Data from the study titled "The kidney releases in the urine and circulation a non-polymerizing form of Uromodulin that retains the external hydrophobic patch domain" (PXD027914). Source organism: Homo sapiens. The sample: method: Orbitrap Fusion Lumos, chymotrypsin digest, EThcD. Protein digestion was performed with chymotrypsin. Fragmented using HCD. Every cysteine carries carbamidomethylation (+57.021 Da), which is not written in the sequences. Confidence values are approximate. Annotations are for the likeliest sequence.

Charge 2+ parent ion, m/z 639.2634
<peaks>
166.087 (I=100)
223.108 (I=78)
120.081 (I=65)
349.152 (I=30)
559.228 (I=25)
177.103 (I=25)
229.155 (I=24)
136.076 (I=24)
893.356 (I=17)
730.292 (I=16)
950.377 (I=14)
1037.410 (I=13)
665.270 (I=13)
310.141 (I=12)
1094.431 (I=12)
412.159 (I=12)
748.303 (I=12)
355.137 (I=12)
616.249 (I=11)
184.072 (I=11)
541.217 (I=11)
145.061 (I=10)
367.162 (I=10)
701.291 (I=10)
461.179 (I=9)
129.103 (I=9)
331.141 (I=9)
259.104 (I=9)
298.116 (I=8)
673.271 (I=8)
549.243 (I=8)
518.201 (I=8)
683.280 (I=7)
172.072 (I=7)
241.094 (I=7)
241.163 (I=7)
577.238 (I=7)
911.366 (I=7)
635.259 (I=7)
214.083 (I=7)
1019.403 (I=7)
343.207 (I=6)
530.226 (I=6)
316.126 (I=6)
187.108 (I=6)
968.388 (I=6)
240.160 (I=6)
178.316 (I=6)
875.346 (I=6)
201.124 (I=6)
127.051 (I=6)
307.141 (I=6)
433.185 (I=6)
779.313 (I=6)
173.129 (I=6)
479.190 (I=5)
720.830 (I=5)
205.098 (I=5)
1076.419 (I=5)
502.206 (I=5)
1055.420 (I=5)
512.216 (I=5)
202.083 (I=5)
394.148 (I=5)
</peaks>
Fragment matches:
166.087 y1
223.108 y2
310.141 y3
367.162 y4
530.226 y5
701.291 y8
172.072 b3
259.104 b4
316.126 b5
577.238 b8
748.303 b11
911.366 b12
968.388 b13
1055.420 b14
205.098 y2-H2O
349.152 y4-H2O
512.216 y5-H2O
683.280 y8-H2O
241.094 b4-H2O
298.116 b5-H2O
355.137 b6-H2O
412.159 b7-H2O
559.228 b8-H2O
616.249 b9-H2O
673.271 b10-H2O
730.292 b11-H2O
893.356 b12-H2O
950.377 b13-H2O
1037.410 b14-H2O
1094.431 b15-H2O
549.243 a8
127.051 int(GS-H2O)
145.061 int(GS)
184.072 int(GGS-H2O)
202.083 int(GGS)
120.081 F immonium
136.076 Y immonium
Possible identities:
  GGGSGGGFGGGYGSGF (confidence 99%)
Modifications: none
Calculated mass: 1276.5109 Da
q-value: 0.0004
Source protein: Keratin, type I cytoskeletal 9 (KRT9, P35527)
Protein's organism: Homo sapiens